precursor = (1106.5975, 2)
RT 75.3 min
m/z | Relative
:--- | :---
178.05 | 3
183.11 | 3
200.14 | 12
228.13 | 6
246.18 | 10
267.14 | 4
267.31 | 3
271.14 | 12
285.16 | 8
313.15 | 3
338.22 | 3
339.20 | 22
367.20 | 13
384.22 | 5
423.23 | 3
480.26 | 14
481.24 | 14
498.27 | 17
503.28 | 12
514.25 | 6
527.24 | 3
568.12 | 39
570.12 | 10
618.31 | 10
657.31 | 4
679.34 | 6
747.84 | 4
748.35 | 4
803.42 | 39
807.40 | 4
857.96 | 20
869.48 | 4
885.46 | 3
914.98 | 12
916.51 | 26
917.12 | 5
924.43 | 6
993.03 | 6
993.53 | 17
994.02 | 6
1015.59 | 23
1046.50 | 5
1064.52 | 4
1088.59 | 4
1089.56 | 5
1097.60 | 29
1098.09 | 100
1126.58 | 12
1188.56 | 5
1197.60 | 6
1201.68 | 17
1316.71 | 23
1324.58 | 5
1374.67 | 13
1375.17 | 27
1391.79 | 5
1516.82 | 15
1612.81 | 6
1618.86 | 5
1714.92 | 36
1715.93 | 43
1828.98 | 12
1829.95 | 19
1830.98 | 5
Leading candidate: QVGVNPTSIDSVVIGKDQEVK
Reliability: 99%
Alternatives: none
Mods: none | Elemental formula: C95H162N26O34 | Matched intensity: 68% | Bond coverage: 13 of 20 | Taxon: Homo sapiens | Observed mass: 2211.180 Da | Residues whose order the peaks leave open: Q1-V2, P6-T7, S8-I9, S11-V12, G15-K16, Q18-E19, V20-K21
What each peak is:
ion	m/z
parent-NH3^2	1098.09
y16 isotope	1715.93
y7	803.42
y16	1714.92
parent-H2O^2	1097.60
y8	916.51
y9	1015.59
y12	1316.71
y16^2	857.96
b5	498.27
y11	1201.68
y14	1516.82
b5-H2O	480.26
b5-NH3	481.24
b4-NH3	367.20
y17	1828.98
a2	200.14
y4	503.28
int GVN	271.14
y17^2	914.98
y2	246.18
y5	618.31
b3	285.16
int PTSID	514.25
y19^2	993.03
b2	228.13
b7-NH3	679.34
b12	1197.60
b4	384.22
b3-H2O	267.14
int NPT	313.15

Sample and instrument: The sample derives from Homo sapiens. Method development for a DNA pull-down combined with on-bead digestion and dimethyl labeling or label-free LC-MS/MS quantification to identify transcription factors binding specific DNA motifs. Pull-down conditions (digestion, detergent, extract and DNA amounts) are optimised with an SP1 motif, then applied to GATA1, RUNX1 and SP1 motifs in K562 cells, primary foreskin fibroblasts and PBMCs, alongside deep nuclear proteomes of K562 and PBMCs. Sample conditions: treatment: SP1 motif DNA; method: label-free; reduction/alkylation: DTT and iodoacetamide. Digestion protease: trypsin. The data were collected using HCD fragmentation.